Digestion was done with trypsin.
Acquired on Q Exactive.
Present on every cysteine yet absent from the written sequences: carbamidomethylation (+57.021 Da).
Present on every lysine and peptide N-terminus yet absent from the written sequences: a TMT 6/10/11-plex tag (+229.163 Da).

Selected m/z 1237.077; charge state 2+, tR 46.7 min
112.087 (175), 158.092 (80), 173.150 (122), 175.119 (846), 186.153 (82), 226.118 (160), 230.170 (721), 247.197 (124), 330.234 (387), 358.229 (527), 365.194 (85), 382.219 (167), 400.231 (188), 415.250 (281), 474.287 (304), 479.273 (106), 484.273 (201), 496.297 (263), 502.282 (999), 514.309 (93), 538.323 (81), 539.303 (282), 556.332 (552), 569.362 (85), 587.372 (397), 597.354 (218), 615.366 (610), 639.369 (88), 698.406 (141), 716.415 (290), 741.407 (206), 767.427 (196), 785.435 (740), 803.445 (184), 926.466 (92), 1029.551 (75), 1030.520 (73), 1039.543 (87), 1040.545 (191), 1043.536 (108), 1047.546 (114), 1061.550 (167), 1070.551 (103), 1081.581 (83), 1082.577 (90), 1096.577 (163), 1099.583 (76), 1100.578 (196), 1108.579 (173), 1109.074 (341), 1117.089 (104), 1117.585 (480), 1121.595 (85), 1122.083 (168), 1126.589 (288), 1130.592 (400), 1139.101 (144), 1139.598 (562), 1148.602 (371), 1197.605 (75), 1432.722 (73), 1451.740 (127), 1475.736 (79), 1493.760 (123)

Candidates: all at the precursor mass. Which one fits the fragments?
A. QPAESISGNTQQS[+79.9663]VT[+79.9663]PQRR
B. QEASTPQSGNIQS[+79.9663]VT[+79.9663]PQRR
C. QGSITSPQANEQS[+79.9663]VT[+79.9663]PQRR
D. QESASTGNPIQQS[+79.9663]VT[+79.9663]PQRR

C, that is, QGSITSPQANEQS[+79.9663]VT[+79.9663]PQRR. Matched fragment ions of the b and y series: 3 for A, 3 for B, 8 for C and 3 for D.

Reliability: fairly confident, 90%
Could also be: QGSITS[+79.9663]PQANEQSVT[+79.9663]PQRR (doubtful, 10%)
Peak annotations (first sequence): 502.282 -> b3 | 175.119 -> y1 | 785.435 -> b6-H2O | 230.170 -> intact tag | 615.366 -> b4 | 556.332 -> y4 | 358.229 -> b1 | 587.372 -> a4 | 330.234 -> a1 | 474.287 -> a3 | 716.415 -> b5 | 539.303 -> y4-NH3 | 415.250 -> b2 | 597.354 -> b4-H2O | 484.273 -> b3-H2O | 803.445 -> b6 | 112.087 -> Imm-R-NH3 | 382.219 -> int(PQR) | 226.118 -> int(PQ) | 698.406 -> b5-H2O | 1082.577 -> b9-NH3 | 639.369 -> y5-H3PO4 | 1081.581 -> b9-H2O | 538.323 -> y4-H2O | 158.092 -> y1-NH3